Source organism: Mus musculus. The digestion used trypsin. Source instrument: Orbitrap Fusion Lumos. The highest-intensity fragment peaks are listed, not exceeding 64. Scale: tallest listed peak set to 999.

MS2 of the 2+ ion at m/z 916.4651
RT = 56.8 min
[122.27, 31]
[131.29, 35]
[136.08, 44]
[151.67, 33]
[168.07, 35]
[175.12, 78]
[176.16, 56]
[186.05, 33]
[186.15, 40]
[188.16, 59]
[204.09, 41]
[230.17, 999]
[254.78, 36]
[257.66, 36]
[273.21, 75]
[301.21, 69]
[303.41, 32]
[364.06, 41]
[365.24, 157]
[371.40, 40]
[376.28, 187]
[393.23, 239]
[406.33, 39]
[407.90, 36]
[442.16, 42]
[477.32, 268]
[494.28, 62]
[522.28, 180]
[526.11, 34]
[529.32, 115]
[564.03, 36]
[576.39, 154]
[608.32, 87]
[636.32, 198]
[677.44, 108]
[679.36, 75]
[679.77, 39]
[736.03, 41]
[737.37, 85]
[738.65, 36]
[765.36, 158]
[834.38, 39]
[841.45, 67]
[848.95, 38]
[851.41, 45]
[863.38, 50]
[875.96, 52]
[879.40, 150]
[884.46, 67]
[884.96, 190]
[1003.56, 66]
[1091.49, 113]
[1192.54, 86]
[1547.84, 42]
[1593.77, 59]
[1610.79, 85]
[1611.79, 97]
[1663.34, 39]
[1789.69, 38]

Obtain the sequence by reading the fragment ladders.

The precursor ion at m/z 916.4651 carries charge 2+, so its neutral mass is 1830.916 Da.

y ions in order from the C-terminus, measured from water plus a proton (19.018):
y1 376.28: +357.26 = K(+229.16)
y2 477.32: +101.04 = T
y3 576.39: +99.07 = V
y4 677.44: +101.05 = T
The gap from the last y ion to the whole peptide (MH+) is 1154.48, which corresponds to residues left unassigned

Beginning at a proton (1.007), read the b ions from the N-terminus:
b1 393.23: +392.22 = Y with the terminal +229.16
b2 522.28: +129.05 = E
b3 636.32: +114.04 = N
b4 765.36: +129.04 = E
b5 879.40: +114.04 = N

Joining the ladders at b 879.40 and y 677.44: 276.09 = a gap, perhaps E + M(+15.99)

Reading, N- to C-terminus: (tmt)-YENEN(276.09 Da)TVTK(tmt) (unresolved stretches are given as masses).

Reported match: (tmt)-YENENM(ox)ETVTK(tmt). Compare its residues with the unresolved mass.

276.09: M(ox)E, 276.078 by calculation
Its calculated mass is 1830.908 Da, and the precursor gives 1830.916.

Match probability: 0.99
Ions assigned: y1 = 376.28; y2 = 477.32; y3 = 576.39; y4 = 677.44; b1 = 393.23; b2 = 522.28; b3 = 636.32; b4 = 765.36; b5 = 879.40; y7-CH4SO = 1003.56; b7-CH4SO = 1091.49; b8-CH4SO = 1192.54; a1 = 365.24; a2 = 494.28; a3 = 608.32; a4 = 737.37; a5 = 851.41; precursor-CH4SO²⁺ = 884.46; Imm-Y = 136.08; intact tag = 230.17